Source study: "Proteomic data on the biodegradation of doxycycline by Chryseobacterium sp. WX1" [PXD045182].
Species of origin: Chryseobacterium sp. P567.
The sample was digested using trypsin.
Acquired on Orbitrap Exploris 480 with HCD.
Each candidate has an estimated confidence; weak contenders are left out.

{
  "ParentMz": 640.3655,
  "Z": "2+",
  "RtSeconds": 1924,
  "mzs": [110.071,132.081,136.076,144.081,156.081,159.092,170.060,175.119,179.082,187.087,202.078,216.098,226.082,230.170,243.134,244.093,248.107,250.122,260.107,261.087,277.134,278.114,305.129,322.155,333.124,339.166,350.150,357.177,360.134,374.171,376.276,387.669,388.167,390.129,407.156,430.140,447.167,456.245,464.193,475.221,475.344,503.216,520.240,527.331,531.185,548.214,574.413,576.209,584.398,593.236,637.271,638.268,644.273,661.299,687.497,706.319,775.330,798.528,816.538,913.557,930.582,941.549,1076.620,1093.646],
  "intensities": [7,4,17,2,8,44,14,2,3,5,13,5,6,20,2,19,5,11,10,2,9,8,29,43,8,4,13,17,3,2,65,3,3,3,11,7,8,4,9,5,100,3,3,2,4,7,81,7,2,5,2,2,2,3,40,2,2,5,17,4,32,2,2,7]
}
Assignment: WYNELVVK(+229.16)
Estimated probability: 0.99
Mods: a TMT 6/10/11-plex tag on K8 | Theoretical neutral mass: 1278.7175 Da | Precursor error: -0.8 ppm | Precursor neutral mass: 1278.716 Da | Residues whose order the peaks leave open: none
Ion assignments: 475.344 (y2), 574.413 (y3), 376.276 (y1), 159.092 (immonium W), 322.155 (a2), 687.497 (y4), 930.582 (y6), 230.170 (tag ion), 244.093 (int(NE)), 357.177 (int(NEL)), 136.076 (immonium Y), 816.538 (y5), 350.150 (b2), 407.156 (int(YNE)), 464.193 (b3), 278.114 (int(YN)), 447.167 (b3-NH3), 1093.646 (y7), 576.209 (b4-NH3), 226.082 (int(NE-H2O)), 216.098 (int(NE-CO)), 593.236 (b4), 798.528 (y5-H2O), 339.166 (int(NEL-H2O)), 913.557 (y6-NH3), 456.245 (int(NELV)), 520.240 (int(YNEL)), 243.134 (int(EL)), 1076.620 (y7-NH3), 706.319 (b5)